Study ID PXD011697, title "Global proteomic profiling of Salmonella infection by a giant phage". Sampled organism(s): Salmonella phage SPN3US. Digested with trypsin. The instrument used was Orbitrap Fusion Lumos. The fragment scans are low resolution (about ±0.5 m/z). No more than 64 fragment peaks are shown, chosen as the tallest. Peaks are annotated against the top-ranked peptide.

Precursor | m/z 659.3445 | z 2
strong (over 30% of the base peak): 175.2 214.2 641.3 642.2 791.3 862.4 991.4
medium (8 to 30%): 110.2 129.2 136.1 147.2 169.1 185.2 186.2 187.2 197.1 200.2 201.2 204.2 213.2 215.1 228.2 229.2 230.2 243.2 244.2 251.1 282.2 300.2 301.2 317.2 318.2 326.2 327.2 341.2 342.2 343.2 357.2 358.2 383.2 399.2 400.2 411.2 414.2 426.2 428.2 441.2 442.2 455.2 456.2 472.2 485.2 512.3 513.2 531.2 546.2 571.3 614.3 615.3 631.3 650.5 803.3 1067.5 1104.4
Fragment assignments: 147.2 y1+ +K | 244.2 y2+ +P | 358.2 y3+ +N | 472.2 y4+ +N | 571.3 y5+ +V | 791.3 y7+ +GY | 862.4 y8+ +A | 991.4 y9+ +E | 214.2 b2+ +VN | 327.2 b3+ +I | 456.2 b4+ +E | 341.2 y3-NH3+ | 197.1 b2-NH3+ | 186.2 a2+ | 428.2 a4+ | 650.5 p-H2O++ | 136.1 imm. Y
Likeliest peptide: VNIEAGYVNNPK, secure, 99%
PTMs: none; Formula: C58H92N16O19; Calculated mass: 1316.6725 Da; Matched intensity: 36%; Backbone bonds with an ion: 9 of 11; Neutral mass: 1316.674 Da; Order not shown by the fragments: V1-N2, G6-Y7